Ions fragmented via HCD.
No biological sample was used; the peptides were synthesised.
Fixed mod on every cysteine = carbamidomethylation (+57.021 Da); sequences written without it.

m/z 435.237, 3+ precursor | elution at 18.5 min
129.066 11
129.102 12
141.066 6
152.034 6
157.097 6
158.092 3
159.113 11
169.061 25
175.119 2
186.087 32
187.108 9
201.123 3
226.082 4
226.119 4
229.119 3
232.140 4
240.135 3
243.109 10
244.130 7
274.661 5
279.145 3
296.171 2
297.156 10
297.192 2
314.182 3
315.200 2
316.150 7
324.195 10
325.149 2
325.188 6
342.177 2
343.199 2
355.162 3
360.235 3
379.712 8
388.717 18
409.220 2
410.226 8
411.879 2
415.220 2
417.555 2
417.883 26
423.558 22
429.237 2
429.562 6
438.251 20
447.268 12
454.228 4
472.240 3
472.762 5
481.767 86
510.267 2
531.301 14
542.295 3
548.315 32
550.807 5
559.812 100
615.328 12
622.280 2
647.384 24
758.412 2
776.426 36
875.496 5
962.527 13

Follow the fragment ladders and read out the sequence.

With m/z 435.237 and charge 3+, the precursor has a neutral mass of 1302.689 Da.

Start at 19.018 (water plus a proton) and follow the y series from the C-terminus:
y1 175.119: +156.101 = R
y2 232.140: +57.021 = G
y3 360.235: +128.095 = K
y4 447.268: +87.033 = S
y5 548.315: +101.047 = T
y6 647.384: +99.069 = V
y7 776.426: +129.042 = E
y8 875.496: +99.070 = V
y9 962.527: +87.031 = S
Last y ion to MH+: 341.17 = an unresolved gap

b ions in order from the N-terminus, measured from a proton (1.007):
b2 186.087: +185.080 = a gap consistent with A + N, or G + Q
b3 243.109: +57.022 = G
b4 342.177: +99.068 = V

Partial sequence: [gap 185.080]GVSVEVTSKGR.

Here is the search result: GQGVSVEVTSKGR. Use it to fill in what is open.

Gap 185.080 -> GQ (185.080)
Peptide mass: 1302.689 Da (calculated).

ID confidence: firm, 99%
Identified fragments:
- int. GV-CO, 129.102
- int. GV, 157.097
- a2, 158.092
- int. VS-CO, 159.113
- b2-NH3, 169.061
- y1, 175.119
- b2, 186.087
- int. VS, 187.108
- int. VT, 201.123
- b3-NH3, 226.082
- int. GVS-H2O, 226.119
- int. VE, 229.119
- y2, 232.140
- b3, 243.109
- int. GVS, 244.130
- y5^2, 274.661
- a4, 314.182
- int. SVE, 316.150
- y6^2, 324.195
- b4-NH3, 325.149
- b4, 342.177
- int. GVSV, 343.199
- y3, 360.235
- y7-H2O^2, 379.712
- y7^2, 388.717
- int. VSVE, 415.220
- parent-H2O^3, 429.237
- parent-NH3^3, 429.562
- y8^2, 438.251
- y4, 447.268
- y9-H2O^2, 472.762
- y9^2, 481.767
- b6-H2O, 510.267
- y10^2, 531.301
- y5, 548.315
- y11-H2O^2, 550.807
- y11^2, 559.812
- y12-NH3^2, 615.328
- y6, 647.384
- y7-H2O, 758.412
- y7, 776.426
- y8, 875.496
- y9, 962.527